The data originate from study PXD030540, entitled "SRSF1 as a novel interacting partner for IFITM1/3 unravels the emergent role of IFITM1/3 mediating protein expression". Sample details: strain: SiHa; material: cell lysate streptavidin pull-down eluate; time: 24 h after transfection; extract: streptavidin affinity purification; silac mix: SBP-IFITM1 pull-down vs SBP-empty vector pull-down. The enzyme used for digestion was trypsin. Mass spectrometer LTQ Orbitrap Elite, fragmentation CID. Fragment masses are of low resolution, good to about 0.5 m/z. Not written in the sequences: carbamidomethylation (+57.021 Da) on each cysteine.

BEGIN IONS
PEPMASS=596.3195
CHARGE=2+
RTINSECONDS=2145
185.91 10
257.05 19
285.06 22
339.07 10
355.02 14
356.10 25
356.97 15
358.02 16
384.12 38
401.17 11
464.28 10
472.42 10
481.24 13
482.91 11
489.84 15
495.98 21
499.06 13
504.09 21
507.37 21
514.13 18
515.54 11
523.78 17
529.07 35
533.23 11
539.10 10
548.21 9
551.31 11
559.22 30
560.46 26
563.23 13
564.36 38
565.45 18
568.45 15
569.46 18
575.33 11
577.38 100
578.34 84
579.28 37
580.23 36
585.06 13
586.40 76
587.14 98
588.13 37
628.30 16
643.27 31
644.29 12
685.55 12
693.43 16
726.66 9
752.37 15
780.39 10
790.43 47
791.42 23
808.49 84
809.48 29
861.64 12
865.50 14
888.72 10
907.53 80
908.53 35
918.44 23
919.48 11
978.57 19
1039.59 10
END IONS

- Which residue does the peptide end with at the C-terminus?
  K (lysine).

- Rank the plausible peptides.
  GGAVVDEGPTGVK[+6.0201] (near certain, 99%)

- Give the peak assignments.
  b4 285.06 | b5 384.12 | b6-H2O 481.24 | y5 507.37 | y6 564.36 | y6+i 565.45 | p-H2O²⁺ 587.14 | b7 628.30 | y7 693.43 | y8 808.49 | y8+i 809.48 | b10-H2O 865.50 | y9 907.53 | y9+i 908.53 | b12 1039.59